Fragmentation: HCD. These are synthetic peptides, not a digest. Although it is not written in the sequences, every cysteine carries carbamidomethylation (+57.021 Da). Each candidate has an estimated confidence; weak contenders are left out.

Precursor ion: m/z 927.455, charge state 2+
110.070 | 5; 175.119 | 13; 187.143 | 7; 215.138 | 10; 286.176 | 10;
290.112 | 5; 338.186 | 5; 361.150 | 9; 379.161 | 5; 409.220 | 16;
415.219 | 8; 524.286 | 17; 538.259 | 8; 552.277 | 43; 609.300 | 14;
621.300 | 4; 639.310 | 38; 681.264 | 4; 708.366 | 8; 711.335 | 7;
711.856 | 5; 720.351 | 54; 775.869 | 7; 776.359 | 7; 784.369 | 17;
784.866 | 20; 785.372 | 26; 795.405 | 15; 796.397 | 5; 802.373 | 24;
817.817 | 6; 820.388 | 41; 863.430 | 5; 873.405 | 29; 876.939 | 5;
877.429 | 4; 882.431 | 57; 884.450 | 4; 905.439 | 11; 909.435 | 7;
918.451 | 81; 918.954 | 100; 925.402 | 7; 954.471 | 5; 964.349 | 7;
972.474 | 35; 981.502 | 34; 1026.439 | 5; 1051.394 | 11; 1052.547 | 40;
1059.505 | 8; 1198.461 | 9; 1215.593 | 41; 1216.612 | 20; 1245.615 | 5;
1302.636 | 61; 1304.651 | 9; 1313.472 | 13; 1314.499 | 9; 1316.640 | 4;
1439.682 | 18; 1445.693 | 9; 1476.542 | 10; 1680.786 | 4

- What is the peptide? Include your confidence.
  - TLAEHSYAVSSVAEAYR - secure, 99%

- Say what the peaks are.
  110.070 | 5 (immonium H); 175.119 | 13 (y1); 187.143 | 7 (a2); 215.138 | 10 (b2); 286.176 | 10 (b3);
290.112 | 5 (?); 338.186 | 5 (y2); 361.150 | 9 (?); 379.161 | 5 (?); 409.220 | 16 (y3);
415.219 | 8 (b4); 524.286 | 17 (a5); 538.259 | 8 (y4); 552.277 | 43 (b5); 609.300 | 14 (y5);
621.300 | 4 (b6-H2O); 639.310 | 38 (b6); 681.264 | 4 (?); 708.366 | 8 (y6); 711.335 | 7 (y13-H2O++);
711.856 | 5 (?); 720.351 | 54 (y13++); 775.869 | 7 (y14-H2O++); 776.359 | 7 (y14-NH3++); 784.369 | 17 (b7-H2O);
784.866 | 20 (y14++); 785.372 | 26 (y14++ 13C); 795.405 | 15 (y7); 796.397 | 5 (?); 802.373 | 24 (b7);
817.817 | 6 (?); 820.388 | 41 (y15++); 863.430 | 5 (?); 873.405 | 29 (b8); 876.939 | 5 (y16++);
877.429 | 4 (?); 882.431 | 57 (y8); 884.450 | 4 (?); 905.439 | 11 (?); 909.435 | 7 (?);
918.451 | 81 (precursor-H2O++); 918.954 | 100 (precursor-NH3++); 925.402 | 7 (?); 954.471 | 5 (b9-H2O); 964.349 | 7 (?);
972.474 | 35 (b9); 981.502 | 34 (y9); 1026.439 | 5 (?); 1051.394 | 11 (?); 1052.547 | 40 (y10);
1059.505 | 8 (b10); 1198.461 | 9 (?); 1215.593 | 41 (y11); 1216.612 | 20 (?); 1245.615 | 5 (b12);
1302.636 | 61 (y12); 1304.651 | 9 (?); 1313.472 | 13 (?); 1314.499 | 9 (?); 1316.640 | 4 (b13);
1439.682 | 18 (y13); 1445.693 | 9 (b14); 1476.542 | 10 (?); 1680.786 | 4 (?)

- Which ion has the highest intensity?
  mz=918.954; ion=precursor-NH3++; description=the whole peptide after loss of ammonia

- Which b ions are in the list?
  b2, b3, b4, b5, b6, b7, b8, b9, b10, b12, b13 and b14.